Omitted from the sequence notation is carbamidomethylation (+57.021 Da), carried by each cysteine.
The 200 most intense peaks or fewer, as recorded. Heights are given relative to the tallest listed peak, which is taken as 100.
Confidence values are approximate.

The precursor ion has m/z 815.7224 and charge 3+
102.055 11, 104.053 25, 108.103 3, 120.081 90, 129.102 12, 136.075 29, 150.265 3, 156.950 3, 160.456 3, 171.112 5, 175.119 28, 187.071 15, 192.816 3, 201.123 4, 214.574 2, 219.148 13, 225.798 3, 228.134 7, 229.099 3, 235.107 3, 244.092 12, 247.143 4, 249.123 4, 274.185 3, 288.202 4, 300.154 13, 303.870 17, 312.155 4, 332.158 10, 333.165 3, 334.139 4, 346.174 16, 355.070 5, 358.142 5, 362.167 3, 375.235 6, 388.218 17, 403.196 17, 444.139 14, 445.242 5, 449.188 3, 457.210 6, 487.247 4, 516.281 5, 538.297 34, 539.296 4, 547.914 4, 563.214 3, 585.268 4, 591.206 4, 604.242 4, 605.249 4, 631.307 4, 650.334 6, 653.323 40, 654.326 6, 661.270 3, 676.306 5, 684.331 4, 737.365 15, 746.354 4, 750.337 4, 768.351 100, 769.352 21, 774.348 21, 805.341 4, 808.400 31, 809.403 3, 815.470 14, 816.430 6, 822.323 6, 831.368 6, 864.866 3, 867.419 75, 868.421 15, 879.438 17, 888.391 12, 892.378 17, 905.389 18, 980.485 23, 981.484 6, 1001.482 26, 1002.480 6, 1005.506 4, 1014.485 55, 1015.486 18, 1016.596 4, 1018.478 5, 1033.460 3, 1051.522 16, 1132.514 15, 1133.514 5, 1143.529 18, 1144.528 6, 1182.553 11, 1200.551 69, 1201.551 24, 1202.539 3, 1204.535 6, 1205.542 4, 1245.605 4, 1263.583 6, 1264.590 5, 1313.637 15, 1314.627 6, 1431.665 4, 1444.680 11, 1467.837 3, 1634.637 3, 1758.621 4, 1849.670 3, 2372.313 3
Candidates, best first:
1. AGVPMEVM[Oxidation]GLMLGEFVDDYTVR: confident
Modifications: oxidation on M8 | Bond coverage: 17 of 21 | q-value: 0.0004 | Organism: Homo sapiens | Order not shown by the fragments: A1-V3, P4-E6
Annotation: 102.055 (E immonium), 104.053 (M immonium), 120.081 (F immonium), 136.075 (Y immonium), 171.112 (int GL), 175.119 (y1), 187.071 (int GE), 201.123 (int TV), 219.148 (int FV-CO), 228.134 (b3), 229.099 (int PM), 247.143 (int FV), 274.185 (y2), 300.154 (int LGE), 334.139 (int GEF), 358.142 (int PME), 375.235 (y3), 449.188 (int M[Oxidation]GLM), 457.210 (int VPME), 538.297 (y4), 539.296 (y4 13C), 585.268 (b6), 604.242 (int PMEVM[Oxidation]), 653.323 (y5), 654.326 (y5 13C), 661.270 (int PMEVM[Oxidation]G), 684.331 (b7), 750.337 (y6-H2O), 768.351 (y6), 769.352 (y6 13C), 831.368 (b8), 867.419 (y7), 868.421 (y7 13C), 888.391 (b9), 1001.482 (b10), 1002.480 (b10 13C), 1014.485 (y8), 1015.486 (y8 13C), 1132.514 (b11), 1133.514 (b11 13C), 1143.529 (y9), 1144.528 (y9 13C), 1182.553 (y10-H2O), 1200.551 (y10), 1201.551 (y10 13C), 1245.605 (b12), 1313.637 (y11), 1431.665 (b14), 1444.680 (y12)

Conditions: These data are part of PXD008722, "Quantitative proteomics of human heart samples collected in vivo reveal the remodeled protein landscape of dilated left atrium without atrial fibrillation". Source organism: Homo sapiens. Conditions of this sample: material: right atrium biopsy; clinical group: mitral valve regurgitation; fraction: 11. Proteolysis was carried out with trypsin. Measured on Q Exactive (HCD).